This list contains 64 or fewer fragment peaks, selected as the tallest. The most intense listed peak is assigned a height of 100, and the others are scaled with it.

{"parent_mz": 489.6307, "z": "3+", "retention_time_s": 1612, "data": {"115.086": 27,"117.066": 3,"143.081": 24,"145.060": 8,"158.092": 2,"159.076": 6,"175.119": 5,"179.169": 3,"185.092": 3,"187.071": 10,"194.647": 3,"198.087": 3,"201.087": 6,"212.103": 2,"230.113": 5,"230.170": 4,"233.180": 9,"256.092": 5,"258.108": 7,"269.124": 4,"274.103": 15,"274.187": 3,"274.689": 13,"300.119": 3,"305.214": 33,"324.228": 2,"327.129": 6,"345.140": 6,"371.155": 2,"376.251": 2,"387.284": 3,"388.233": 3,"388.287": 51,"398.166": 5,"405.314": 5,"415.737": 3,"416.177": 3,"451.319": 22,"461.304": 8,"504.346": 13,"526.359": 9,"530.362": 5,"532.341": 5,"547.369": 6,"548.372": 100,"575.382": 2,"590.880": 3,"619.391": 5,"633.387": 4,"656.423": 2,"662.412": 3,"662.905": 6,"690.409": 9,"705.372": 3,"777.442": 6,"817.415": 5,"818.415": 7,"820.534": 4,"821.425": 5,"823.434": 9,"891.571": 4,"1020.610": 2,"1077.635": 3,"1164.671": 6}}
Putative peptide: AASGEAK[+304.2071]PK[+304.2071] - very strong, 99%
Elemental formula: C52[13C]14H113N13[15N]4O19
Calculated monoisotopic mass: 1465.8750 Da
Bonds covered: 6 of 8
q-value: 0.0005
Measured neutral mass: 1465.870 Da
Labelled peaks: a2 (115.086), int SG-CO (117.066), b2 (143.081), int SG (145.060), int AS (159.076), int GE (187.071), int EA (201.087), b3-H2O (212.103), b3 (230.113), int SGE-H2O (256.092), int GEA (258.108), b4-H2O (269.124), int SGE (274.103), y2++ (274.689), cleaved tag (305.214), int ASGE (345.140), b5-H2O (398.166), b5 (416.177), y1 (451.319), int AK[+304.2071] (504.346), y4++ (526.359), y2-H2O (530.362), y2 (548.372), y5++ (590.880), y6++ (619.391), int EAK[+304.2071] (633.387), y7++ (662.905), int GEAK[+304.2071] (690.409)

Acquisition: The analysed material came from Homo sapiens. Protease used: trypsin. Instrument: Orbitrap Exploris 480, HCD.